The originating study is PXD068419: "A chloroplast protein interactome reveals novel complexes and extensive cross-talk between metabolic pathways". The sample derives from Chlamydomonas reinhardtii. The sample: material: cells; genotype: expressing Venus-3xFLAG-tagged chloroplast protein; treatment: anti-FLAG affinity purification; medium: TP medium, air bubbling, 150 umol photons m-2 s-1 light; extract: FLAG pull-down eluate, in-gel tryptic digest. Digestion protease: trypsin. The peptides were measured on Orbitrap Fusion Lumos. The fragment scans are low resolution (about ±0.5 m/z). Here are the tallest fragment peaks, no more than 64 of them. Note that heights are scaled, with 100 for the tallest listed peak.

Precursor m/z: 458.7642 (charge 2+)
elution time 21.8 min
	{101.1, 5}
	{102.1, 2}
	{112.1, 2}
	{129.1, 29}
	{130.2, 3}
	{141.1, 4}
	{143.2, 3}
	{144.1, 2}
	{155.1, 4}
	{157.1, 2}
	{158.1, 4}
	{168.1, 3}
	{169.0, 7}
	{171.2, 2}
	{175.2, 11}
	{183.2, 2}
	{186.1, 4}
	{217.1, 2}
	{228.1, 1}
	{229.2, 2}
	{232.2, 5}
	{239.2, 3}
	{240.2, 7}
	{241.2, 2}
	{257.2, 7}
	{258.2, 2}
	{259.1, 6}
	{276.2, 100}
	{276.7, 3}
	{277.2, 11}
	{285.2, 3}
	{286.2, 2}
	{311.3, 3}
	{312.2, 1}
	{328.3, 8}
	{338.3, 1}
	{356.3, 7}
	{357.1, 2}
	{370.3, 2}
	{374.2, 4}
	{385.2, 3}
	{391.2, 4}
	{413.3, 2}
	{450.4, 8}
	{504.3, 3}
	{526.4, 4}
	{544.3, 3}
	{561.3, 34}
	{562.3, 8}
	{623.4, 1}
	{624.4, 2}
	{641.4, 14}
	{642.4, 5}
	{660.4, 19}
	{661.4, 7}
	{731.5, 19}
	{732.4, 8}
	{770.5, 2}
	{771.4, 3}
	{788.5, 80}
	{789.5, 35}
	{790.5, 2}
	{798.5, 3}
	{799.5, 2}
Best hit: KGAVGLDTR (0.99)
Modified residues: none; Formula: C38H69N13O13; Share of listed intensity explained: 78%; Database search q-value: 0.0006; Order not shown by the fragments: none
Explained peaks: 175.2 (y1), 276.2 (y2), 391.2 (y3), 504.3 (y4), 561.3 (y5), 660.4 (y6), 731.5 (y7), 788.5 (y8), 186.1 (b2), 257.2 (b3), 356.3 (b4), 413.3 (b5), 526.4 (b6), 641.4 (b7), 259.1 (y2-NH3), 374.2 (y3-NH3), 544.3 (y5-NH3), 771.4 (y8-NH3), 168.1 (b2-H2O), 169.0 (b2-NH3), 239.2 (b3-H2O), 240.2 (b3-NH3), 338.3 (b4-H2O), 624.4 (b7-NH3), 101.1 (a1), 229.2 (a3), 328.3 (a4), 357.1 (b4 M+1), 562.3 (y5 M+1), 661.4 (y6 M+1), 732.4 (y7 M+1), 789.5 (y8 M+1)